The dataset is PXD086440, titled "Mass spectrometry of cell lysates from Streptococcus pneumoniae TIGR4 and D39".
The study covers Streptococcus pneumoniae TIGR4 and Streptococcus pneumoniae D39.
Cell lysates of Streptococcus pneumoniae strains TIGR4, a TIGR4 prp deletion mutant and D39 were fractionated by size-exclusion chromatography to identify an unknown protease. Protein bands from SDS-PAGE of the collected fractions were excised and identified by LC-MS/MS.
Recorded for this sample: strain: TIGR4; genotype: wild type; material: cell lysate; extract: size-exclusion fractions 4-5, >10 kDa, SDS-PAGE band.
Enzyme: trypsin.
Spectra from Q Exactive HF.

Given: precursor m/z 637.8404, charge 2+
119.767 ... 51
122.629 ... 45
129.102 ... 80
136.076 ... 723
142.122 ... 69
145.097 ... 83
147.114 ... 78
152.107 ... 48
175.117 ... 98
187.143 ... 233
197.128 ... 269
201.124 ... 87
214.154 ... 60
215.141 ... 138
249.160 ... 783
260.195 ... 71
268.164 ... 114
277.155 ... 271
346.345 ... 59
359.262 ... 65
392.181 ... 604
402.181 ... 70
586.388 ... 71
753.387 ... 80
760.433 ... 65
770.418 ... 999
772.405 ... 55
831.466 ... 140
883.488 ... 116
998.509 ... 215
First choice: YIDIPLNEAAR (90%)
Mods: none
Molecular formula: C57H91N15O18
Theoretical neutral mass: 1273.6667 Da
Precursor error: -0.3 ppm
Backbone bonds with an ion: 4 of 10
Residues the ladder does not order: Y1-I2, P5-A10
Interpreted peaks:
mz,ion
770.42,y_7
249.16,a_2
136.08,immonium Y
392.18,b_3
277.16,b_2
998.51,y_9
883.49,y_8
175.12,y_1
753.39,y_7-NH3